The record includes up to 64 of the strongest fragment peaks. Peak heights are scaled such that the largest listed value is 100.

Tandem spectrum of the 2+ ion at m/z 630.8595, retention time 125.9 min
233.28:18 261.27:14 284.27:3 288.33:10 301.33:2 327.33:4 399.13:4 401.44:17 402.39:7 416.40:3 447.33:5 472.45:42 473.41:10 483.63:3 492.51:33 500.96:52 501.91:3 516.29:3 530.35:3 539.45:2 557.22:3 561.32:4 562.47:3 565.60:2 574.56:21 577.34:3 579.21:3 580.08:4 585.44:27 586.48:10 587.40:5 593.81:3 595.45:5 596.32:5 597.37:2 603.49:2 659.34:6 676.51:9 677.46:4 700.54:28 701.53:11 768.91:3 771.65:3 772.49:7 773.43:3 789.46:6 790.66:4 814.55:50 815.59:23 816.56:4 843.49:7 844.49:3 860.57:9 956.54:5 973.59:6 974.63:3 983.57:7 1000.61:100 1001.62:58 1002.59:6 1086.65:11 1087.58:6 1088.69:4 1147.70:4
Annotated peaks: a2 = 233.28; b2 = 261.27; y2 = 288.33; y3 = 401.44; b3 = 447.33; y4 = 472.45; y4 isotope = 473.41; y8 2+ = 500.96; b4 = 561.32; y9 2+ = 574.56; y5 = 585.44; y5 isotope = 586.48; b5-NH3 = 659.34; b5 = 676.51; b5 isotope = 677.46; y6 = 700.54; y6 isotope = 701.53; b6-NH3 = 772.49; b6-NH3 isotope = 773.43; b6 = 789.46; y7 = 814.55; y7 isotope = 815.59; b7-NH3 = 843.49; b7-NH3 isotope = 844.49; b7 = 860.57; b8-NH3 = 956.54; b8 = 973.59; b8 isotope = 974.63; y8-NH3 = 983.57; y8 = 1000.61; y8 isotope = 1001.62; b9 = 1086.65; b9 isotope = 1087.58; y9 = 1147.70
Top hit: LFWNDIALIR (very high)
Mods: none
Formula: C61H93N15O14
Monoisotopic mass: 1259.7026 Da
Mass error: +1.4 ppm
Share of listed intensity explained: 81%
Observed mass: 1259.704 Da
Stretches of unproven order: none

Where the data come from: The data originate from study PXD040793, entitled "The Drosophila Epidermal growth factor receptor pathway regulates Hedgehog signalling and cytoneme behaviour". Source species: Drosophila melanogaster. Digest: trypsin. The spectra come from LTQ Orbitrap Velos, and fragmentation was by CID. Fragments were measured at unit resolution, so match them within 0.5 m/z.